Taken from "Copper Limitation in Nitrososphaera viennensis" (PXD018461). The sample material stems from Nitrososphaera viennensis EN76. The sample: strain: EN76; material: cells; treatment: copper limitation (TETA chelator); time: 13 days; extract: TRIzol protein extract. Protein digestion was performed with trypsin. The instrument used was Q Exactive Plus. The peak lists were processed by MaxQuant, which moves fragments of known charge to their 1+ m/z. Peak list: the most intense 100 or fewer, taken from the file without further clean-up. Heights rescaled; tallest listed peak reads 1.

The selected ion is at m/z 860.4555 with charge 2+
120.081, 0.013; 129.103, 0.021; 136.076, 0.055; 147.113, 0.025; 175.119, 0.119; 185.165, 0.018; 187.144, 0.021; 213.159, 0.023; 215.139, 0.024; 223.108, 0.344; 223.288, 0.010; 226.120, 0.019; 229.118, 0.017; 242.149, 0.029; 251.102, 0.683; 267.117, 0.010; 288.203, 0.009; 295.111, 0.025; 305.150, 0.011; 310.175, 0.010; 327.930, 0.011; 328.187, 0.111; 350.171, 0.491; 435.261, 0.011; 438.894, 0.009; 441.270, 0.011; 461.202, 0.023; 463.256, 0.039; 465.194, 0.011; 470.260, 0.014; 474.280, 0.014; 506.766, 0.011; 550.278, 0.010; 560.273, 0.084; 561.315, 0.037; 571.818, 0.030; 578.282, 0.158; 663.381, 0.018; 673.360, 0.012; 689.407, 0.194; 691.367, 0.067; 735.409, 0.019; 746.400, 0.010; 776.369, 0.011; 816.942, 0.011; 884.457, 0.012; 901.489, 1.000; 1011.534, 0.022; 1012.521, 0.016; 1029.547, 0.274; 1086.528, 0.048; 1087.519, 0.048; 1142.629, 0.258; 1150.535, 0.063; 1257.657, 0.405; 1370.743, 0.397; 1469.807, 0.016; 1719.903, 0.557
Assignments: 175.119: y1+ +R, 288.203: y2+ +I, 474.280: y3+ +W, 561.315: y4+ +S, 689.407: y5+ +K, 901.489: y7+ +PD, 1029.547: y8+ +Q, 1142.629: y9+ +L, 571.818: y9++, 1257.657: y10+ +D, 1370.743: y11+ +L, 1469.807: y12+ +V, 735.409: y12++, 816.942: y13++ +Y, 251.102: b2+ +SY, 350.171: b3+ +V, 463.256: b4+ +L, 578.282: b5+ +D, 691.367: b6+ +L, 884.457: y7-NH3+, 1011.534: y8-H2O+, 1012.521: y8-NH3+, 506.766: y8-NH3++, 560.273: b5-H2O+, 673.360: b6-H2O+, 223.108: a2+, 435.261: a4+, 1719.903: parent+, 185.165: int VL-CO, 213.159: int VL, 226.120: int QP, 229.118: int LD, 242.149: int LQ, 328.187: int VLD, 441.270: int VLDL, 470.260: int LDLQ, 136.076: imm. Y
Match: SYVLDLQPDKSWIR [99%]
Calculated monoisotopic mass: 1718.8992 Da
Precursor error: -1.6 ppm
Matched intensity: 93%
Bond coverage: 12 of 13
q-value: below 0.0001
Protein: Poly(3-hydroxyalkanoate) polymerase subunit PhaC (phaC, A0A060HGM9)
Taxon: Nitrososphaera viennensis